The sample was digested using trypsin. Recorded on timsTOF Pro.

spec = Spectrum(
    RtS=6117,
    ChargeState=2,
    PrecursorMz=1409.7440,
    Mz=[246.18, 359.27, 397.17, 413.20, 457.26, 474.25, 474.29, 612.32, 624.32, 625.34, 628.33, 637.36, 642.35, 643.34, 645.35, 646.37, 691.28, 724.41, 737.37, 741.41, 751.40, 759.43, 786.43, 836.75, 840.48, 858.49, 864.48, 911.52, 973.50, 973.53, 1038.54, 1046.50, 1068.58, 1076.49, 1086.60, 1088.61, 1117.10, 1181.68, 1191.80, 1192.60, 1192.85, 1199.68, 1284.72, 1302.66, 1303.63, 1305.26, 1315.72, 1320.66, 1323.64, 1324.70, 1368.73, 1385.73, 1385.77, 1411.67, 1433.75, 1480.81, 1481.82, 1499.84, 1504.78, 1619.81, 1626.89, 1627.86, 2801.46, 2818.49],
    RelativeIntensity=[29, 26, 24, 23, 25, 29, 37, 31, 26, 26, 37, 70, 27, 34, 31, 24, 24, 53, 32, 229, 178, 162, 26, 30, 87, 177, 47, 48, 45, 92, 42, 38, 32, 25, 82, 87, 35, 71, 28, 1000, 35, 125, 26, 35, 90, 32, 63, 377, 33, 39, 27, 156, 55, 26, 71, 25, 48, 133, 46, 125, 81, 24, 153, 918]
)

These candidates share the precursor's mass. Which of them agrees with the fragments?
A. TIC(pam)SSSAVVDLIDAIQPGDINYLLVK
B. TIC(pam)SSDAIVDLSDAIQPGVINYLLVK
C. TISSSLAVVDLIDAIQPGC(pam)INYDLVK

C fits best. The b and y ions that match come to 3 for A, 4 for B and 20 for C.

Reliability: near certain
What each peak is:
246.18	y2
359.27	y3
474.29	y4
637.36	y5
751.40	y6
864.48	y7
1038.54	y8
1192.60	y10
1320.66	y11
1433.75	y12
1504.78	y13
1619.81	y14
1302.66	y24^2
759.43	b8
858.49	b9
973.53	b10
1086.60	b11
1199.68	b12
1385.77	b14
1626.89	b16
457.26	y4-17
1303.63	y11-17
642.35	b7-18
741.41	b8-18
840.48	b9-18
1068.58	b11-18
1181.68	b12-18
1480.81	b15-18
2818.49	p